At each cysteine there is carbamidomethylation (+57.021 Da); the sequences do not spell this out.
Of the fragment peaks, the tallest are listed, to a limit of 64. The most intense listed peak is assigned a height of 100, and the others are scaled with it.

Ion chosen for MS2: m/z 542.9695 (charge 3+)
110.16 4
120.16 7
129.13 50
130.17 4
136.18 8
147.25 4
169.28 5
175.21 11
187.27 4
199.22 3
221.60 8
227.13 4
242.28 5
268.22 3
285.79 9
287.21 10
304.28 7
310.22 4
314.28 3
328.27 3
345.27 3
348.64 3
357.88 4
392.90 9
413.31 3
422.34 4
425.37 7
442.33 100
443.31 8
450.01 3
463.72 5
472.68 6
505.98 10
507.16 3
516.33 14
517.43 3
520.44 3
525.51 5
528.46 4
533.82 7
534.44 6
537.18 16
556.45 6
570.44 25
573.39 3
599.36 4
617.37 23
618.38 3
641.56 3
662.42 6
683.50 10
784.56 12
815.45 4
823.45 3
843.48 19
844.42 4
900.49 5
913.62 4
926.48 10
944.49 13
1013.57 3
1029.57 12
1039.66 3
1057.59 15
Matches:
1. FRPDTPETLKPAVR (confidence 50%)
2. FRPDTPETIKPAVR (confidence 50%)
Measured neutral mass: 1625.887 Da
Annotated peaks, taking the likeliest candidate:
175.21,y1
285.79,y5++
287.21,b2-NH3
304.28,b2
328.27,y3-NH3
345.27,y3
392.90,y7++
442.33,y4
443.31,y4 M+1
505.98,y9++
516.33,b4
517.43,b4 M+1
537.18,precursor-H2O+++
556.45,y10++
570.44,y5
599.36,b5-H2O
617.37,b5
618.38,b5 M+1
662.42,y12++
683.50,y6
784.56,y7
843.48,b7
844.42,b7 M+1
913.62,y8
926.48,b8-H2O
944.49,b8
1029.57,a9
1057.59,b9

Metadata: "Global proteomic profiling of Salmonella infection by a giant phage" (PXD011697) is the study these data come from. Sample conditions: organism: Salmonella enterica serovar Typhimurium; material: cells; medium: M9CA medium with glucose. Enzyme used for proteolysis: trypsin. Instrument for these spectra: Orbitrap Fusion Lumos. MS2 resolution: low (0.5 m/z tolerance).